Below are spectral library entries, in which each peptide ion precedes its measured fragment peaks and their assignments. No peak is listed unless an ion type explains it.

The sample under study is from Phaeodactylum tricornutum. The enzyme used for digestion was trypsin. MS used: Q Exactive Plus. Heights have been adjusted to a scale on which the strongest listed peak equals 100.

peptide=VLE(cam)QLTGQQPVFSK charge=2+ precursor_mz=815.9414
120.080 34 imm F
129.102 68 y1-H2O
130.085 12 y1-NH3
141.065 9 int. TG-H2O
147.112 23 y1
159.076 100 int. TG
169.133 10 int. PV-CO
185.164 31 a2
186.086 14 int. GQ
197.127 18 int. PV
213.158 21 b2
234.144 33 y2
297.117 21 int. E(cam)Q-H2O
300.153 14 int. LE(cam)
315.127 23 int. E(cam)Q
381.211 40 y3
399.222 34 b3
415.191 10 int. TGQQ
428.211 12 int. LE(cam)Q
577.331 80 y5
890.467 26 y8
991.523 35 y9
1104.604 21 y10
1215.631 9 y11-NH3
1232.653 11 y11
1233.653 12 y11 13C
Confidence in the match: 85%
Other candidates: (cam)-VLEQLTGQQPVFSK 5%